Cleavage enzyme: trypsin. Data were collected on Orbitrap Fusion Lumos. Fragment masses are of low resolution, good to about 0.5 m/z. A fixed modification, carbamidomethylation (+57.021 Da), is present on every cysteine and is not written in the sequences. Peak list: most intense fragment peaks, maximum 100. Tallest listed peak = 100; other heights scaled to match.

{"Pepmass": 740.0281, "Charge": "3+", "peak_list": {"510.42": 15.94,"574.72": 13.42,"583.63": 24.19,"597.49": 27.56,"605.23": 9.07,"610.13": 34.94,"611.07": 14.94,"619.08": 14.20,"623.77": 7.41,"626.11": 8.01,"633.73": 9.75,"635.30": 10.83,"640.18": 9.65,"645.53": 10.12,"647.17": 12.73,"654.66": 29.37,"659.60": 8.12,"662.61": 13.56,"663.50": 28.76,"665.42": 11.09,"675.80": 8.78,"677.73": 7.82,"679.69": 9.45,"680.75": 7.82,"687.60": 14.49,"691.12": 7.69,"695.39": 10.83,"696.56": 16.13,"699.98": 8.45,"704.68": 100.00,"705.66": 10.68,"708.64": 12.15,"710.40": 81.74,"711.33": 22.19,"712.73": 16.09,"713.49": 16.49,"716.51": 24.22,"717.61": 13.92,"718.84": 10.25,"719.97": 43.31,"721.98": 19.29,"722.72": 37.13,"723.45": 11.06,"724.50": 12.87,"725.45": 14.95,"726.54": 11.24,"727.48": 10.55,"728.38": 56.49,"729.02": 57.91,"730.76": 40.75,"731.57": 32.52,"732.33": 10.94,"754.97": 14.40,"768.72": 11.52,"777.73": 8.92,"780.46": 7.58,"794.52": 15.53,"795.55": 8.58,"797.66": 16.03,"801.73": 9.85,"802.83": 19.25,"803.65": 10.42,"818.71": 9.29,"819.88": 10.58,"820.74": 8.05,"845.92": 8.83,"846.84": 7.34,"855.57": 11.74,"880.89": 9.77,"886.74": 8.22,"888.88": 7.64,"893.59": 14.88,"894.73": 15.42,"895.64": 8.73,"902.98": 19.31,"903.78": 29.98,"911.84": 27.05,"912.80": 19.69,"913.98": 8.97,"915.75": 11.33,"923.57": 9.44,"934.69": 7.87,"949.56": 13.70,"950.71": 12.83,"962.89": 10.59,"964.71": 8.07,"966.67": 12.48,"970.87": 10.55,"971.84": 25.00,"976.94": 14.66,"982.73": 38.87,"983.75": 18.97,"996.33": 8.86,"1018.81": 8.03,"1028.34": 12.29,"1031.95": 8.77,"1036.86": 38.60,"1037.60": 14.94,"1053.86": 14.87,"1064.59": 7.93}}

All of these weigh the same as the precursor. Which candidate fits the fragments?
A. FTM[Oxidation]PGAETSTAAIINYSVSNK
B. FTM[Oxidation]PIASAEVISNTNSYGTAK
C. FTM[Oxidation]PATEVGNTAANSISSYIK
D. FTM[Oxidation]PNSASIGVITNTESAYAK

C.

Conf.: almost certain, 99%
Peak identities:
710.40	y6
982.73	y9
1036.86	b20^2
610.13	b12-H2O^2
654.66	b13^2 or y13-H2O^2
663.50	y13^2
597.49	y5
583.63	b11^2
711.33	y6 M+1
983.75	y9 M+1
797.66	y7
510.42	y4
794.52	b7
619.08	b12^2
665.42	b6
777.73	y15^2
795.55	b7 M+1
1064.59	b10
780.46	y7-NH3